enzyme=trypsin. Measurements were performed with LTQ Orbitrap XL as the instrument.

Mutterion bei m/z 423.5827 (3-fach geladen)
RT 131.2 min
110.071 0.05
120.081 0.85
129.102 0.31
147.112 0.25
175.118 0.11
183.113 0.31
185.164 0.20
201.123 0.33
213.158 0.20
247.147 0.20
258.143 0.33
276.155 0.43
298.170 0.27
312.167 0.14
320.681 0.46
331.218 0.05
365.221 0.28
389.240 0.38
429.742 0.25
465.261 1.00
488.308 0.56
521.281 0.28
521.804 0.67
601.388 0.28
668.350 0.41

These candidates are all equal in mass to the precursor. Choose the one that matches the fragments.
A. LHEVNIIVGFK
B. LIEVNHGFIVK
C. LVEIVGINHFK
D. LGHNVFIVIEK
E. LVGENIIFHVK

D
The b and y ion matches total 1 for A, 1 for B, 2 for C, 7 for D and 2 for E.

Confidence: 0.99
Matched peaks: 110.07 imm. H, 120.08 imm. F, 129.10 y1-H2O, 147.11 y1, 185.16 int. IV-CO, 213.16 int. IV, 258.14 y2-H2O, 276.16 y2, 389.24 y3, 488.31 y4, 521.28 b5, 601.39 y5, 668.35 b6